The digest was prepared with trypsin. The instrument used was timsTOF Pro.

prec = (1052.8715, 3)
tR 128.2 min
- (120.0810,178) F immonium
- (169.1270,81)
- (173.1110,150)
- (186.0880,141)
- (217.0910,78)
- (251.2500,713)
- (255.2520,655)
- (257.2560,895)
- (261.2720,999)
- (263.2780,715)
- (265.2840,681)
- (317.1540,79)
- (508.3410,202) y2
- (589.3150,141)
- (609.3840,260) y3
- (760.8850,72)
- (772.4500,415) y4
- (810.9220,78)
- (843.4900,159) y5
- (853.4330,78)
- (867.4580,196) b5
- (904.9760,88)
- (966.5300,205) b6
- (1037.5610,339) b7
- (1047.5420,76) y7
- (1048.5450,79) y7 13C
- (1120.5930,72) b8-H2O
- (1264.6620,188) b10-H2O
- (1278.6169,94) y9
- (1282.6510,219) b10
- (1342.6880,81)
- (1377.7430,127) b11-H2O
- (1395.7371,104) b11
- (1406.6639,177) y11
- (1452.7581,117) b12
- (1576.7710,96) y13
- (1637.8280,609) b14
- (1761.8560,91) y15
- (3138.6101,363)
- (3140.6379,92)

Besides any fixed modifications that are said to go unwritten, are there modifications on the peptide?
Yes: a TMTpro tag on the N-terminus, carbamidomethylation on C19, oxidation on M21 and a TMTpro tag on K26.

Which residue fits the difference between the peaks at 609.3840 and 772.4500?
Between the peaks lies a gap of 163.0660, matching tyrosine (Y), for which the residue mass is 163.0633.

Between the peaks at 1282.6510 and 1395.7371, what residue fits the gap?
The separation is 113.0861, consistent with leucine or isoleucine (L/I) at residue mass 113.0841.

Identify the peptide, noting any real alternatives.
#1 [+304.2071]-QAFTDVATGSLGQGLGAAC[+57.0215]GM[+15.9949]AYTGK[+304.2071]: confident

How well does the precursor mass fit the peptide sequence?
Theory gives m/z 1052.8698; the error is then +1.6 ppm.

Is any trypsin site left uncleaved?
No, none.

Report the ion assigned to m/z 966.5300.
The ion b6 gives the peak at m/z 966.5300; it corresponds to the first 6 residues (QAFTDV), charge 1+.

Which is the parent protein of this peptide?
Transketolase (Tkt, G3GUU5), residues 115 to 140.